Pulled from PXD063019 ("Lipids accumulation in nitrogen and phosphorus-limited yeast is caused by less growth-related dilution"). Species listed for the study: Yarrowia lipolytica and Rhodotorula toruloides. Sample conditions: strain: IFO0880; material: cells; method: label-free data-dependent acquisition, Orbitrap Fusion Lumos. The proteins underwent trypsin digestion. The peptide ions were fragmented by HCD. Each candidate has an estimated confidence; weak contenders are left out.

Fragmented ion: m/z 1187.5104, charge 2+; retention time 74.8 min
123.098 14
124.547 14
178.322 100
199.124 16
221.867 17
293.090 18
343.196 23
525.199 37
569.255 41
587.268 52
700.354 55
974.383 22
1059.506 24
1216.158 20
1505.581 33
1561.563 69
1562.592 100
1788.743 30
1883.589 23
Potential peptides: {"DELSAALIGSC(+125.05)TNSSYEDM(+15.99)AR": "about even"}
Neutral mass: 2373.006 Da
Explained peaks:
123.098 14 ?
124.547 14 ?
178.322 100 ?
199.124 16 ?
221.867 17 ?
293.090 18 ?
343.196 23 internal-LSAA
525.199 37 ?
569.255 41 b6-H2O
587.268 52 b6
700.354 55 b7
974.383 22 y8
1059.506 24 ?
1216.158 20 ?
1505.581 33 ?
1561.563 69 y13
1562.592 100 ?
1788.743 30 ?
1883.589 23 ?